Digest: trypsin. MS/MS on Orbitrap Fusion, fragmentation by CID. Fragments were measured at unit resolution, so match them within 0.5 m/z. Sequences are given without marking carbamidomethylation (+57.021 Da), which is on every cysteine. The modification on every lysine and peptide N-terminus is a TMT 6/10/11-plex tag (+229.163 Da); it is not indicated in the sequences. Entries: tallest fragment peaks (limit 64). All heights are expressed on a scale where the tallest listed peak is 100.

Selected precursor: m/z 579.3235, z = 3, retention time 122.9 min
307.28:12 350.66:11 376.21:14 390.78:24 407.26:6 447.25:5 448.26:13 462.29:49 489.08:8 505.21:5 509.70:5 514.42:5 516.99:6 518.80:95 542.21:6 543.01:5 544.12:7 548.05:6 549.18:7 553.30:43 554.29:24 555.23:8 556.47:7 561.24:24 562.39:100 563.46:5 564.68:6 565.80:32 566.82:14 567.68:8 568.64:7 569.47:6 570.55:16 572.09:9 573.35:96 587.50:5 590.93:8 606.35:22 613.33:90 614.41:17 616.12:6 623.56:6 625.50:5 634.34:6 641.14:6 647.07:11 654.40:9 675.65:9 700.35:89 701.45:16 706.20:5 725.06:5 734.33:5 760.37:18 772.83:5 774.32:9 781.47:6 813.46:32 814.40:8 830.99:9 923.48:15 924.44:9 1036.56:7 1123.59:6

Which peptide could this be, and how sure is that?
FAGTPGYLSPEVLR
ID confidence: 99%
Could also be: none close

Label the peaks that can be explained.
{"y(5)++": 307.28, "y(6)++": 350.66, "y(7)++": 407.26, "b(2)": 448.26, "b(7)++": 462.29, "b(3)": 505.21, "b(8)++": 518.80, "b(9)-H2O++": 553.30, "b(9)++": 562.39, "y(10)++": 565.80, "parent-H2O+++": 573.35, "b(4)": 606.35, "y(5)": 613.33, "y(5) iso1": 614.41, "b(11)++": 675.65, "y(6)": 700.35, "y(6) iso1": 701.45, "b(12)++": 725.06, "b(6)": 760.37, "b(13)++": 781.47, "y(7)": 813.46, "y(7) iso1": 814.40, "b(7)": 923.48, "b(7) iso1": 924.44, "b(8)": 1036.56, "b(9)": 1123.59}

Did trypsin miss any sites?
No.

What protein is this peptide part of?
Calcium/calmodulin-dependent protein kinase type II subunit beta (CAMK2B, Q13554), residues 174 to 187; the same sequence is also encoded elsewhere (other genes: 3).

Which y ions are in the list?
y5, y6, y7 and y10.